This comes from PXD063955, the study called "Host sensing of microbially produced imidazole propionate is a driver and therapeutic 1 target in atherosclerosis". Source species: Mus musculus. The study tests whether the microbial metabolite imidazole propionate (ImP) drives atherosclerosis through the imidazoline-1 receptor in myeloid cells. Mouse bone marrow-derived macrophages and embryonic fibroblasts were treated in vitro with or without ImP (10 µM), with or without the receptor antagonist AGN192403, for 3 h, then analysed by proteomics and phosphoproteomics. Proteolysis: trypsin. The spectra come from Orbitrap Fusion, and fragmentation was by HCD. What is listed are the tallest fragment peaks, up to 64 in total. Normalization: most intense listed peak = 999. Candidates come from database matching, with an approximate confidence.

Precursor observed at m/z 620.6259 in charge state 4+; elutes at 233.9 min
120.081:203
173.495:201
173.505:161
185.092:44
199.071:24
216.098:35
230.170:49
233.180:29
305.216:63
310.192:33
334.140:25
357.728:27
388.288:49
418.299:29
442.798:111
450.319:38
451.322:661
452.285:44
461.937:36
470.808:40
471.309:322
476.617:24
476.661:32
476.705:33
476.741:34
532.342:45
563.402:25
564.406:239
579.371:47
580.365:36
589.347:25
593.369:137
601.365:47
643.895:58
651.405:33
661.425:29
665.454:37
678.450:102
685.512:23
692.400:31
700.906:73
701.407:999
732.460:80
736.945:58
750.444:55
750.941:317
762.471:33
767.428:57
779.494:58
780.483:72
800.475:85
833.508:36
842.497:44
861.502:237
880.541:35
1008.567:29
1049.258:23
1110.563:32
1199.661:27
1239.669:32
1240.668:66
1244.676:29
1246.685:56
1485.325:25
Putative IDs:
- [TMTpro]-FK[TMTpro]GPFTDVVTTNLK[TMTpro] (confidence 99%)
Elemental formula: C97[13C]21H190N20[15N]6O30 | Explained intensity: 61% | Bonds covered: 12 of 13 | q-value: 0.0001 | Protein: Vesicle-associated membrane protein-associated protein A (Vapa, Q9WV55) | Protein positions: 25-38 | Protein's organism: Mus musculus | Residues whose order the peaks leave open: P4-F5
Assignments:
y1: 451.32
y2: 564.41
y3: 678.45
y4: 779.49
y5: 880.54
b1: 452.29
b2 2+: 442.80
b3 2+: 471.31
b5 2+: 593.37
b6 2+: 643.90
b7 2+: 701.41
b8 2+: 750.94
b9 2+: 800.48
y3-NH3: 661.43
y4-NH3: 762.47
b7-H2O 2+: 692.40
internal-TN: 216.10
F immonium: 120.08
cleaved tag: 305.22
Looks chimeric with: [TMTpro]-LNSIEFADTIK[TMTpro]/3 at m/z 620.36, with b2 532.34, y3 665.45, b4 732.46, y4 780.48, b5 861.50, b6 1008.57